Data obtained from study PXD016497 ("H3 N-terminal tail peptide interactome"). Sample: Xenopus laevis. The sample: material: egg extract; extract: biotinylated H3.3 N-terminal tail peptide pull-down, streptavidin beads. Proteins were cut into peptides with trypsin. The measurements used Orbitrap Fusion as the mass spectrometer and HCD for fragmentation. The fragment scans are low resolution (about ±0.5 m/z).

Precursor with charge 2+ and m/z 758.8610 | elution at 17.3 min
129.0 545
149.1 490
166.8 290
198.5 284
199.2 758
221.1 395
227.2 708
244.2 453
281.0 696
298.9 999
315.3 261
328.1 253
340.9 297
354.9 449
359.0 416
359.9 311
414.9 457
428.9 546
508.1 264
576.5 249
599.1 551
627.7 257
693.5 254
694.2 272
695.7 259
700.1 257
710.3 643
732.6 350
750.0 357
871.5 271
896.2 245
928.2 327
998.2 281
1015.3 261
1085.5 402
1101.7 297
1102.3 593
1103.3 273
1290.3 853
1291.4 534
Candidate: LLTSSSSMSTSNSSK (prob. 90%)
Theoretical neutral mass: 1515.7087 Da; Matched intensity: 43%; Cleavages seen: 6 of 14; Protein's organism: Xenopus laevis; Order not fixed by the main ion series: S7-M8, S9-K15
Peak labels:
129.0 545 y1-H2O
149.1 490 ?
166.8 290 ?
198.5 284 ?
199.2 758 a2
221.1 395 ?
227.2 708 b2
244.2 453 ?
281.0 696 ?
298.9 999 ?
315.3 261 ?
328.1 253 b3
340.9 297 ?
354.9 449 ?
359.0 416 ?
359.9 311 ?
414.9 457 b4
428.9 546 ?
508.1 264 y10^2+
576.5 249 ?
599.1 551 ?
627.7 257 ?
693.5 254 ?
694.2 272 ?
695.7 259 ?
700.1 257 ?
710.3 643 y7
732.6 350 ?
750.0 357 p-H2O^2+
871.5 271 ?
896.2 245 ?
928.2 327 y9
998.2 281 y10-NH3
1015.3 261 y10
1085.5 402 ?
1101.7 297 ?
1102.3 593 y11
1103.3 273 y11 isotope
1290.3 853 y13
1291.4 534 y13 isotope